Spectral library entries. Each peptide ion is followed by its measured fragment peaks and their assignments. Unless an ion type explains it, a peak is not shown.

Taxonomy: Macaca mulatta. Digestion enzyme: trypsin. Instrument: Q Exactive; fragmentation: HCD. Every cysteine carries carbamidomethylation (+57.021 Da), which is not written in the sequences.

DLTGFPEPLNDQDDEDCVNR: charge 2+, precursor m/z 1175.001
[
120.081 57 "Imm-F"
175.119 245 "y1"
199.108 105 "int PE-CO"
201.123 108 "a2"
227.103 415 "int PE"
229.118 106 "b2"
289.162 247 "y2"
324.152 66 "int PEP"
330.166 76 "b3"
369.177 661 "b4-H2O"
387.186 206 "b4"
506.261 354 "a5"
516.247 87 "b5-H2O"
534.254 332 "b5"
548.258 240 "y4"
795.330 911 "y13++"
899.874 90 "y15-NH3++"
907.357 101 "y7"
908.375 999 "y15++"
1022.388 79 "y8"
1150.425 138 "y9"
1265.456 80 "y10"
1379.489 243 "y11"
1815.720 381 "y15"
]
Confidence: confident, 99%

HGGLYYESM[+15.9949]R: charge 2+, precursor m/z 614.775
[
110.072 999 "Imm-H"
136.076 52 "Imm-Y"
167.093 75 "a2"
175.119 157 "y1"
195.088 366 "b2"
337.197 77 "a4"
345.188 67 "y3-CH4SO"
365.193 73 "b4"
409.184 48 "y3"
582.777 693 "p-CH4SO++"
684.265 46 "y5-NH3"
701.297 68 "y5"
800.360 69 "y6-CH4SO"
847.323 49 "y6-NH3"
970.463 69 "y8-CH4SO"
971.462 81 "y8-CH4SO iso1"
1091.478 88 "y9"
]
Confidence: confident, 99%

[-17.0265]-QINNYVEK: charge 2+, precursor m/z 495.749
[
101.071 49 "Imm-Q"
102.055 425 "Imm-E"
129.102 919 "y1-H2O"
130.086 916 "y1-NH3"
136.076 198 "Imm-Y"
147.113 958 "y1"
197.129 999 "a2"
225.124 164 "b2"
258.145 427 "y2-H2O"
276.156 316 "y2"
339.166 58 "b3"
375.222 214 "y3"
436.184 176 "b4-NH3"
453.209 86 "b4"
538.286 174 "y4"
616.271 197 "b5"
652.328 177 "y5"
748.356 44 "y6-H2O"
749.349 84 "y6-NH3"
766.373 158 "y6"
]
Confidence: confident, 99%

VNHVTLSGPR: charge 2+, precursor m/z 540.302
[
110.072 413 "Imm-H"
175.119 43 "y1"
186.123 17 "a2"
197.092 59 "b2-NH3"
209.140 154 "int HV-CO"
214.119 65 "b2"
215.139 16 "int TL"
237.135 187 "int HV"
252.109 112 "int NH"
255.145 56 "y2-NH3"
312.165 38 "y3-NH3"
323.181 32 "a3"
329.193 79 "y3"
333.168 108 "b3-H2O"
334.149 192 "b3-NH3"
351.177 550 "b3"
399.197 31 "y4-NH3"
416.226 155 "y4"
422.250 50 "a4"
424.739 37 "y8-H2O++"
433.217 64 "b4-NH3"
433.745 598 "y8++"
450.245 112 "b4"
482.256 59 "y9-NH3++"
490.766 155 "y9++"
529.310 117 "y5"
531.293 46 "p-H2O++"
531.789 278 "p-NH3++"
534.272 15 "b5-NH3"
551.295 25 "b5"
630.356 999 "y6"
729.424 584 "y7"
866.483 175 "y8"
]
Confidence: confident, 99%